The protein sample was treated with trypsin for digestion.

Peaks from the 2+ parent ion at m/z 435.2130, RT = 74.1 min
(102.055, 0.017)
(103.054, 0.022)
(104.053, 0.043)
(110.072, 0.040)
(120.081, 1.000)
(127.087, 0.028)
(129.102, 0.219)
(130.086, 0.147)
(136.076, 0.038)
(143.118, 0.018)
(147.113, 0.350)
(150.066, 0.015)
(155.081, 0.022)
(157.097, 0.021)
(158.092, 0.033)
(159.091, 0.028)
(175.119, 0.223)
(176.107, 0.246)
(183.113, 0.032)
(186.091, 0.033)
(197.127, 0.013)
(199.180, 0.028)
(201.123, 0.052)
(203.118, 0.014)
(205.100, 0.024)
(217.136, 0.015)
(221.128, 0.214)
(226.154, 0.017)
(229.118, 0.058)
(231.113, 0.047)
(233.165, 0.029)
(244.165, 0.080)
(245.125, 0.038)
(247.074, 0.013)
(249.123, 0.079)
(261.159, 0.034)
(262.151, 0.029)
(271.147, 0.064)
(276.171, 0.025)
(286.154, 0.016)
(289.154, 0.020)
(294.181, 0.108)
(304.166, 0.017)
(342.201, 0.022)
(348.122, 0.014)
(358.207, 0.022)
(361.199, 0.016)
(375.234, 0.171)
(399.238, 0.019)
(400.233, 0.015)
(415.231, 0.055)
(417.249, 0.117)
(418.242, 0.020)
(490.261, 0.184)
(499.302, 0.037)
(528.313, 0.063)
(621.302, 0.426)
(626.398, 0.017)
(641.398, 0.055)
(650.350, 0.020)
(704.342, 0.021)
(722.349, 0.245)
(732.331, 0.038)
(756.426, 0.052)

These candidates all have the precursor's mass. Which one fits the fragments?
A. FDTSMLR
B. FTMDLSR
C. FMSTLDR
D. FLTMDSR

Pick B, FTMDLSR. How many b and y ions does each candidate match? 3 for A, 7 for B, 2 for C and 4 for D.

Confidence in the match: 99%
Annotation: Imm-M at 104.05, Imm-F at 120.08, y1-NH3 at 158.09, y1 at 175.12, int LS-H2O at 183.11, int LS at 201.12, a2 at 221.13, int DL at 229.12, b2-H2O at 231.11, y2-NH3 at 245.13, int MD at 247.07, b2 at 249.12, y2 at 262.15, int TMD at 348.12, y3-NH3 at 358.21, y3 at 375.23, y4 at 490.26, y5 at 621.30, y6-H2O at 704.34, y6 at 722.35